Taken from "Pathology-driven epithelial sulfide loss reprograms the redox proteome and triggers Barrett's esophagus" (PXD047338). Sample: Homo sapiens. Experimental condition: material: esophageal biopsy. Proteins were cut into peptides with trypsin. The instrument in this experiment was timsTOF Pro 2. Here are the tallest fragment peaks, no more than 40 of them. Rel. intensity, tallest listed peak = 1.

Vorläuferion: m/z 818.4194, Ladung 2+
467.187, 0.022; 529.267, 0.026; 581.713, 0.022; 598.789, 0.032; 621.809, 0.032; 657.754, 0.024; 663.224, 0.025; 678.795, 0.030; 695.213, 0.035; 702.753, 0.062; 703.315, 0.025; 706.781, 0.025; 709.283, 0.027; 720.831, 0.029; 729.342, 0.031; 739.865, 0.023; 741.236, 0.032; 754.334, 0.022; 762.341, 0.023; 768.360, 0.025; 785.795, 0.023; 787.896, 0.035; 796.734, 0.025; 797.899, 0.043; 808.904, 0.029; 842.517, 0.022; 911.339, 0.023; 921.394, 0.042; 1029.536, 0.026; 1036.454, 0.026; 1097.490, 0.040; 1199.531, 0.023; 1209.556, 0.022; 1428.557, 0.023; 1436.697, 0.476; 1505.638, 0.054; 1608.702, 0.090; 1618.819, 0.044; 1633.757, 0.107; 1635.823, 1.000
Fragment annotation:
mz,ion
529.267,y5
621.809,y11(2+)
1436.697,y13 +PP
1635.823,p
Leading candidate: KAPPLVENEEAEPGR (about even, 60%) / none of these (about even, 40%)
Observed mass: 1634.824 Da